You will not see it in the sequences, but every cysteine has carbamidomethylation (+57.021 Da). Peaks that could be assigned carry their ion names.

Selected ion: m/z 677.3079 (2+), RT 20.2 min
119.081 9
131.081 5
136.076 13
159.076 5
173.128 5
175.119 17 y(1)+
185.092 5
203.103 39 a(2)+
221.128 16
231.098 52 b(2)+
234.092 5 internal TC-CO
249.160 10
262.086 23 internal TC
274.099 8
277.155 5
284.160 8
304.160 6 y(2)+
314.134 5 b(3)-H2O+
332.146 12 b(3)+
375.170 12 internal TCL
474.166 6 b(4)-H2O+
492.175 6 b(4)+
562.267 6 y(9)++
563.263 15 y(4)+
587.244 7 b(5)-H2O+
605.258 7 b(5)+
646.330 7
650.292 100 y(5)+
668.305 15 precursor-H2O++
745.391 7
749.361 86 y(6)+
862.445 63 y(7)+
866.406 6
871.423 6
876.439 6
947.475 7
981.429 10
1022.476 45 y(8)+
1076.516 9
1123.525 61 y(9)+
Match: TETCLVSCVER
Chance of being right: 0.99
Lower-ranked matches: nothing close
Error: -3.8 ppm | Cleavages seen: 8 of 10 | Protein match: Mitochondrial import inner membrane translocase subunit (TIMM8B, A0A2U9B3N7) | Position in protein: 58-68 | Species: Scophthalmus maximus

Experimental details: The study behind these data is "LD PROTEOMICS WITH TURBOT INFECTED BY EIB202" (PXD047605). The sample was prepared from Scophthalmus maximus. Sample conditions: material: liver lipid droplets; time: 48 hours post-injection; treatment: PBS injection (control). The peptides result from digestion with trypsin. The spectra come from Q Exactive HF, and fragmentation was by HCD.